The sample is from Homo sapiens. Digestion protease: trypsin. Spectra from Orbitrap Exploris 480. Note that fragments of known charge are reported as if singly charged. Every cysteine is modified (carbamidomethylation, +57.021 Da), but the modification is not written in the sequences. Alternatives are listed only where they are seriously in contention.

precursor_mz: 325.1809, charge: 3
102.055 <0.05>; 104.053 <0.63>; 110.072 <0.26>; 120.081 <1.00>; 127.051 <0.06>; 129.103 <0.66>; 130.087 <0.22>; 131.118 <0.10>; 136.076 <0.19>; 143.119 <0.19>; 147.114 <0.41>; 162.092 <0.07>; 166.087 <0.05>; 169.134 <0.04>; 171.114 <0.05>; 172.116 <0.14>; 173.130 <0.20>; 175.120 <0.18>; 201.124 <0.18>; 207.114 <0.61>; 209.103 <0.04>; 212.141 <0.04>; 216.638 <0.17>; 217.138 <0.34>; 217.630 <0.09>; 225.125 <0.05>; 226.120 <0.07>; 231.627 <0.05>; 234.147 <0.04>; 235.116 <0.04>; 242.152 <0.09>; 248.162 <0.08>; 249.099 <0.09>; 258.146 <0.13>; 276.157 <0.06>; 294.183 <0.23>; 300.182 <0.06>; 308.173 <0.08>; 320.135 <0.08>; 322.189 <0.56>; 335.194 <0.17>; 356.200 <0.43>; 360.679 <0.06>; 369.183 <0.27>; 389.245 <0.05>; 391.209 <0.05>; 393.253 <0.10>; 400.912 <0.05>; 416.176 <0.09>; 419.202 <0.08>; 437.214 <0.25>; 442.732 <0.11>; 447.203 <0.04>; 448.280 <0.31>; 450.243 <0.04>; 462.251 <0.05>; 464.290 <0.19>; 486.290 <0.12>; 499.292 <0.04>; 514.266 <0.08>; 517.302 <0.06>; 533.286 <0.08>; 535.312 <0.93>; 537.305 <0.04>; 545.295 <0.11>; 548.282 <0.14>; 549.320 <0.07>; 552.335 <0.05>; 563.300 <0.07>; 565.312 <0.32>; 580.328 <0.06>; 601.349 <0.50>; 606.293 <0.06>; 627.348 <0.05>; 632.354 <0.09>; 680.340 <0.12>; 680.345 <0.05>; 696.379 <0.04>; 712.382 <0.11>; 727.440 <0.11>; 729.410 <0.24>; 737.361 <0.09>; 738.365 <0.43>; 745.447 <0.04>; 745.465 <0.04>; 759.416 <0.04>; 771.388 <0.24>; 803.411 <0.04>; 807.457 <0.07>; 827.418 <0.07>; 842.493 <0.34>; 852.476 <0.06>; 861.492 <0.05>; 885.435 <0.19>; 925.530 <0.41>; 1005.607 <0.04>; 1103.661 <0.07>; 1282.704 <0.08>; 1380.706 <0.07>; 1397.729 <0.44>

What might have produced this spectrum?
MIQHAVFK
Reliability: 99%
Other contenders: none in contention

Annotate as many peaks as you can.
imm. F 120.081; y1-H2O 129.103; imm. M 104.053; y5 601.349; y1 147.114; a2 217.138; y7 842.493; imm. H 110.072; y6 729.410; y2 294.183; y1-NH3 130.087; y4 464.290; y6-NH3 712.382; y3 393.253; internal HAV 308.173; b7 827.418

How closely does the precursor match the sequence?
Error -0.7 ppm vs. calculated m/z 325.1811.

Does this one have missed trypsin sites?
No missed sites.

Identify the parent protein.
Signal recognition particle subunit SRP54 (SRP54, P61011), residues 74 to 81.

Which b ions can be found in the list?
b7.